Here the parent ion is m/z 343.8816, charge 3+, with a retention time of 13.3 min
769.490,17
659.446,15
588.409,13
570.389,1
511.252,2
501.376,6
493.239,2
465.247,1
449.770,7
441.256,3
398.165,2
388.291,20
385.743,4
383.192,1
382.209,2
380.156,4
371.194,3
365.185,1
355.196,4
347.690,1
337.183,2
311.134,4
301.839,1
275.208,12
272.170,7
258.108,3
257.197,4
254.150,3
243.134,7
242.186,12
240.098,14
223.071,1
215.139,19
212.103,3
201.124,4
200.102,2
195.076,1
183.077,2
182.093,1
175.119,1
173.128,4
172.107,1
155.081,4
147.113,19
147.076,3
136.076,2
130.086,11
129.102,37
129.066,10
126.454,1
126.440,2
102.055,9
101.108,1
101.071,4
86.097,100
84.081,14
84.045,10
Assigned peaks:
m/z 147.11: y1
m/z 275.21: y2
m/z 388.29: y3
m/z 501.38: y4
m/z 588.41: y5
m/z 659.45: y6
m/z 243.13: b2
m/z 371.19: b3
m/z 129.10: y1-H2O
m/z 130.09: y1-NH3
m/z 257.20: y2-H2O
m/z 769.49: y7-H2O
m/z 385.74: y7-NH3²⁺
m/z 449.77: y8-H2O²⁺
m/z 511.25: b5-H2O
m/z 215.14: a2
m/z 172.11: QA-CO internal
m/z 173.13: SI-CO internal
m/z 200.10: QA internal
m/z 201.12: SI internal
m/z 240.10: EQ-H2O internal
m/z 242.19: LK internal
m/z 258.11: EQ internal
m/z 84.05: immonium E-H2O
m/z 84.08: immonium K-NH3
m/z 86.10: immonium L/I
m/z 101.07: immonium Q
m/z 101.11: immonium K
m/z 102.06: immonium E
Top hit: LEQASILKK, 0.99
Modifications: none; Monoisotopic mass: 1028.6230 Da; Matched intensity: 84%; Cleavages seen: 7 of 8; Protein match: DNA sliding clamp PCNA (SMACR_04881, A0A8S8ZZH9); Location: 6-14; Observed mass: 1028.623 Da

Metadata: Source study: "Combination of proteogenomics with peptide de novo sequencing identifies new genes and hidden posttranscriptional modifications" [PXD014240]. The sample under study is from Sordaria macrospora. The sample: strain: R19027 (wild type); genotype: wild type; genome: PRJNA391581; material: mycelium; time: 7 days; medium: BMM liquid medium; method: trypsin digestion, pH 8. The proteins had been digested by trypsin.